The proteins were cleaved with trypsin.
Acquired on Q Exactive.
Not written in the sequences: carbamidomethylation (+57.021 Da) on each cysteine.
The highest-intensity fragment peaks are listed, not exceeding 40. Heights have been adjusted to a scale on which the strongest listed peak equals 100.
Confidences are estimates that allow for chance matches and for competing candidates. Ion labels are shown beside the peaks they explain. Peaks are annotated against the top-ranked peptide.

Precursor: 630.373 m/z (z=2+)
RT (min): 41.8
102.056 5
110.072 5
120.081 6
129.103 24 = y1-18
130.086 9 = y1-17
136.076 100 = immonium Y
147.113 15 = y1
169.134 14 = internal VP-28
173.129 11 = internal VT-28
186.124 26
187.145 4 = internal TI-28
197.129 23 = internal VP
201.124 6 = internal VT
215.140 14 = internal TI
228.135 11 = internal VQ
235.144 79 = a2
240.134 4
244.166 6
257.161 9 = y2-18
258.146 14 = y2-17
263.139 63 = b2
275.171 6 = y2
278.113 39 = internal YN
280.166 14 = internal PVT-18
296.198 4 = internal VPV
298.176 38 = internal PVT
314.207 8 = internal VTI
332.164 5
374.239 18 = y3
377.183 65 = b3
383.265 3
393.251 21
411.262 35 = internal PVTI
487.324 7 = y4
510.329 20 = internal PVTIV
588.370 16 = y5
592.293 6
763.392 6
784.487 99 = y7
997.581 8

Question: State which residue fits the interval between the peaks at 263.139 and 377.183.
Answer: The gap comes to 114.044. The residue that fits is asparagine (N), residue mass 114.043.

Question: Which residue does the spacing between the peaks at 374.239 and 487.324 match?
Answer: Peak-to-peak difference 113.085; matches leucine or isoleucine (L/I), residue mass 113.084.

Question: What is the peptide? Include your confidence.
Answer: VYNVPVTIVQK
Conf.: 0.99

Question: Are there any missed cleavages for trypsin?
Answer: The peptide contains none.

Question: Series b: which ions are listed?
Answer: b2 and b3.